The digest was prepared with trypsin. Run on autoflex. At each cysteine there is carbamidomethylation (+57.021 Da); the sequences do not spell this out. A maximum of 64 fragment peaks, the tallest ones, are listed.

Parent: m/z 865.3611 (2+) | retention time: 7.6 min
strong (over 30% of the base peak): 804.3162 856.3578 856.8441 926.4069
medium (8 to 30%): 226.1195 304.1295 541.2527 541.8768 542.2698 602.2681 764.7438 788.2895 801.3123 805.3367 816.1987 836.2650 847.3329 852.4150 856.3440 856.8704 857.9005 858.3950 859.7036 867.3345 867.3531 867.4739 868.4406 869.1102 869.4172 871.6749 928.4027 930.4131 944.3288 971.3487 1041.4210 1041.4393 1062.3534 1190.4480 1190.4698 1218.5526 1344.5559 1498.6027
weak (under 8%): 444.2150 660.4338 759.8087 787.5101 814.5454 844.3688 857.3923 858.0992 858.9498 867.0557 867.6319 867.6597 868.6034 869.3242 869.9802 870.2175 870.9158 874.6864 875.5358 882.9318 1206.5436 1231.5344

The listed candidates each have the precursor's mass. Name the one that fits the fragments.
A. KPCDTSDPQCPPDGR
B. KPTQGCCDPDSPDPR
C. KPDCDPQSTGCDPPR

The answer is A, KPCDTSDPQCPPDGR. Matching the b and y ions to the spectrum gives 8 for A, 1 for B and 1 for C.

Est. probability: 99%
Marked peaks: 444.22 is y4 | 602.27 is b5 | 801.31 is y14(2+) | 804.32 is b7 | 856.36 is parent-18(2+) | 856.84 is parent-17(2+) | 926.41 is y8 | 1041.44 is y9 | 1344.56 is y12 | 1498.60 is b13